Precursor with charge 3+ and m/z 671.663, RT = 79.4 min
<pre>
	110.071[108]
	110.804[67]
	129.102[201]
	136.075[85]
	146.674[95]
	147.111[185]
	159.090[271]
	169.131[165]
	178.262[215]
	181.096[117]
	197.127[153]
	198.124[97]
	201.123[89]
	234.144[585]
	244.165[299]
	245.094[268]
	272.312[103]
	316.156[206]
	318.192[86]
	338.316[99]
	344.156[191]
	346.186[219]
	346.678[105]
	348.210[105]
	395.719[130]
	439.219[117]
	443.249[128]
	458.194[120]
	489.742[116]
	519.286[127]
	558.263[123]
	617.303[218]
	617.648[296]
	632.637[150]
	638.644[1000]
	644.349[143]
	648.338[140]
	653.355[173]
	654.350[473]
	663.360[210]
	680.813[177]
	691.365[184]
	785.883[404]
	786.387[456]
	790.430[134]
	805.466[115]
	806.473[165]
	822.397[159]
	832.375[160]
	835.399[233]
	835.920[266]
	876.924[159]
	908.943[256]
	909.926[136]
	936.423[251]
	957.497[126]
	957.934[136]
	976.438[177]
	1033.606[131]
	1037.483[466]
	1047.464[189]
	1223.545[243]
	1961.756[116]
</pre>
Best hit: VPM[Oxidation]VPIHWTNSSEGIDSK
Conf.: confident, 99%
PTMs: oxidation on M3
Chemical formula: C88H137N23O29S
Matched intensity: 48%
Bond coverage: 12 of 17
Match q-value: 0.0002
Peak labels: 638.64 (y17^3+), 234.14 (y2), 1037.48 (y10), 786.39 (y14^2+ iso1), 785.88 (y14^2+), 159.09 (imm(W)), 908.94 (y16^2+), 936.42 (y9), 1223.55 (y11), 835.40 (y15^2+), 316.16 (y6-NH3^2+), 129.10 (y1-H2O), 147.11 (y1), 691.37 (internal-PM[Oxidation]VPIH), 680.81 (y12^2+), 169.13 (a2), 822.40 (y8), 197.13 (b2), 790.43 (b7), 395.72 (b7^2+), 519.29 (y5), 110.07 (imm(H))

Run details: The sample: organism: Saccharomyces cerevisiae. Digestion enzyme: trypsin. The technique used to fragment the peptides was HCD.